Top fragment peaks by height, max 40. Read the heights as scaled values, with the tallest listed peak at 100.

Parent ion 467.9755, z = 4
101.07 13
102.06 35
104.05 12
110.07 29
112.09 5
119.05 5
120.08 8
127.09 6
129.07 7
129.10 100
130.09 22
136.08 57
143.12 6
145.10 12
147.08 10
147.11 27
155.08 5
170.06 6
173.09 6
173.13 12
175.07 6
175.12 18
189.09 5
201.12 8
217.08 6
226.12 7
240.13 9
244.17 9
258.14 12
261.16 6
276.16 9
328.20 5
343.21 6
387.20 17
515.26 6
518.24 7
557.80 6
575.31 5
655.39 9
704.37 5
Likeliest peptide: LSSEDKETM(ox)EKAVEEK
How sure: very likely, 90%
Other possibilities: none in contention
PTMs: oxidation on M9 | Error: +0.4 ppm | Share of listed intensity explained: 44% | Protein match: Endoplasmic reticulum chaperone BiP (HSPA5, P11021) | Position in protein: 586-601 | Organism: Homo sapiens | Order not fixed by the main ion series: L1-S2, S3-K11, A12-E14
Annotated peaks: y1-H2O 129.10; imm(E) 102.06; y1 147.11; y1-NH3 130.09; imm(M) 104.05; y2-H2O 258.14; a2 173.13; y2 276.16; b2 201.12; y5 575.31

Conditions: Origin (species): Homo sapiens. Enzymatic digestion was performed using trypsin. Acquired with HCD fragmentation.